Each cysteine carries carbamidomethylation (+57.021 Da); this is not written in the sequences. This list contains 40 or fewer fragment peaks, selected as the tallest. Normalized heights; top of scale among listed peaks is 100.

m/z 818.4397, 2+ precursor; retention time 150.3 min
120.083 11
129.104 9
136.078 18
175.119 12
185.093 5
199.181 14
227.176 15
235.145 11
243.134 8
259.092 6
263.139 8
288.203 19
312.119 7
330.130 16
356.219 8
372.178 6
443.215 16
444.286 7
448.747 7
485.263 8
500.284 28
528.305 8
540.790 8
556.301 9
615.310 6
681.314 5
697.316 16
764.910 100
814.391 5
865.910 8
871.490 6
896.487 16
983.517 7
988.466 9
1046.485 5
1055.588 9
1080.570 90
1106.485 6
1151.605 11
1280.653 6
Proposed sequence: LLEEAPSPALDPDLR
ID confidence: high, 90%
Calculated mass: 1634.8516 Da
Mass error: +8.1 ppm
Intensity explained: 59%
Bond coverage: 10 of 14
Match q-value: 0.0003
Measured neutral mass: 1634.865 Da
Order not fixed by the main ion series: P8-L10, P12-D13
Peaks accounted for: [(175.119, "y1"), (185.093, "internal PS"), (199.181, "a2"), (227.176, "b2"), (243.134, "internal LE"), (259.092, "internal EE"), (288.203, "y2"), (312.119, "internal EEA-H2O"), (330.130, "internal EEA"), (356.219, "b3"), (372.178, "internal LEE"), (443.215, "internal LEEA"), (448.747, "y8 2+"), (485.263, "b4"), (500.284, "y4"), (528.305, "a5"), (540.790, "y10 2+"), (556.301, "b5"), (615.310, "y5"), (896.487, "y8"), (983.517, "y9"), (1080.570, "y10"), (1151.605, "y11"), (1280.653, "y12")]

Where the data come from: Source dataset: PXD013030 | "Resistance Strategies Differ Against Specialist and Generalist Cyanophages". Sample details: organism: Synechococcus; treatment: cyanophage infection. The digestion used trypsin. Mass spectrometer Q Exactive, fragmentation HCD.